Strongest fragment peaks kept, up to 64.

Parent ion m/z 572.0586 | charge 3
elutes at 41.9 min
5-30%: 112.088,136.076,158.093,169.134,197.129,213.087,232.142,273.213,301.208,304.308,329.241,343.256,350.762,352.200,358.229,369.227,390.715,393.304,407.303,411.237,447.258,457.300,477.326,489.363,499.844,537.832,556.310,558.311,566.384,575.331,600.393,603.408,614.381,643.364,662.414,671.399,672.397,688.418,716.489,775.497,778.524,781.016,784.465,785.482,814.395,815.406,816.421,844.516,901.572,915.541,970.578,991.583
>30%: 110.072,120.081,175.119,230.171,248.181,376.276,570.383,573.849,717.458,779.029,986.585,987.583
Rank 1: [+229.1629]-K[+229.1629]LIGQLNLK[+229.1629]
Confidence: high, 90%
Lower-ranked matches: nothing close
PTMs: a TMT 6/10/11-plex tag on the N-terminus, a TMT 6/10/11-plex tag on K1 and a TMT 6/10/11-plex tag on K9
Elemental formula: C71[13C]12H147N16[15N]3O18
Matched intensity: 19%
Backbone bonds with an ion: 6 of 8
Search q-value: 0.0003
Organism: Rattus norvegicus
Measured neutral mass: 1713.154 Da
Explained peaks: cleaved tag (230.17), b2 2+ (350.76), y1 (376.28), b3 2+ (407.30), y2 (489.36), b5 2+ (499.84), prec-NH3 3+ (566.38), y3 (603.41), y4 (716.49), y6 (901.57)
Another precursor seems to contribute: [+229.1629]-AGVIFPVGR/2 at m/z 572.86, with y1 (175.12), y2 (232.14), b2 (358.23), b3 (457.30), b4 (570.38), y5 (575.33), y6 (688.42), b5 (717.46)

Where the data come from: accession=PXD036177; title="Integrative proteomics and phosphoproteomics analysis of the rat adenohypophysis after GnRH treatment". The sample was sourced from Rattus norvegicus. Experimental condition: material: adenohypophysis; multiplexed conditions: negative control and GnRH (gonadorelin) treated. The protein sample was treated with trypsin for digestion. Instrument and fragmentation method: Q Exactive HF, HCD.